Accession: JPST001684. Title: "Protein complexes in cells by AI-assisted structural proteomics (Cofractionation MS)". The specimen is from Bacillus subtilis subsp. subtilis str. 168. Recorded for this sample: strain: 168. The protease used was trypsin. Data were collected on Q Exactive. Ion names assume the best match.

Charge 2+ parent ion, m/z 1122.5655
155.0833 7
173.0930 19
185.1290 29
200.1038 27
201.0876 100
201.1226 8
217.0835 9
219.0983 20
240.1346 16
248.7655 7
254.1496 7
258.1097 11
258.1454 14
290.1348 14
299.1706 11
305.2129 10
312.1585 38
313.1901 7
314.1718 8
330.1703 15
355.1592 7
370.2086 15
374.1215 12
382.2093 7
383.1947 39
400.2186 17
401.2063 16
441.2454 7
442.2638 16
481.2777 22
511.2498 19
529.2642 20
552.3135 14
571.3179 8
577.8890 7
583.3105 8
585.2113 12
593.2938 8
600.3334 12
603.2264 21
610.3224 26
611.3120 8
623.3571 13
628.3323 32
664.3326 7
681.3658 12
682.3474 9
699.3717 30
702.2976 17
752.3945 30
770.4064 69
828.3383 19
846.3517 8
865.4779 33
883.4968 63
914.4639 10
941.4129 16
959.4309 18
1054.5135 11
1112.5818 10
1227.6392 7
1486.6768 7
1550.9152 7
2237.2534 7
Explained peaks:
int(IA)	185.1290
int(AQ)	200.1038
y2-H2O+	201.0876
int(SI)	201.1226
b2+	217.0835
y2+	219.0983
int(GSL-H2O)	240.1346
int(AAD)	258.1097
int(GSL)	258.1454
y3+	290.1348
int(AQV)	299.1706
b3-H2O+	312.1585
int(IAQ)	313.1901
int(IAE)	314.1718
b3+	330.1703
int(AQVA)	370.2086
int(DEE)	374.1215
b4-H2O+	383.1947
int(SIAQ)	400.2186
b4+	401.2063
b5-H2O+	511.2498
b5+	529.2642
b6-H2O+	610.3224
b6-NH3+	611.3120
b6+	628.3323
b7-H2O+	681.3658
b7-NH3+	682.3474
b7+	699.3717
b8-H2O+	752.3945
b8+	770.4064
b9-H2O+	865.4779
b9+	883.4968
b12+	1112.5818
b13+	1227.6392
First choice: ESIAQVAAISAADEEVGSLIAEA, 99%
PTMs: none; Monoisotopic mass: 2243.1169 Da; Error: -0.2 ppm; Share of listed intensity explained: 70%; Backbone bonds with an ion: 12 of 22; Specificity: one end was not made by the enzyme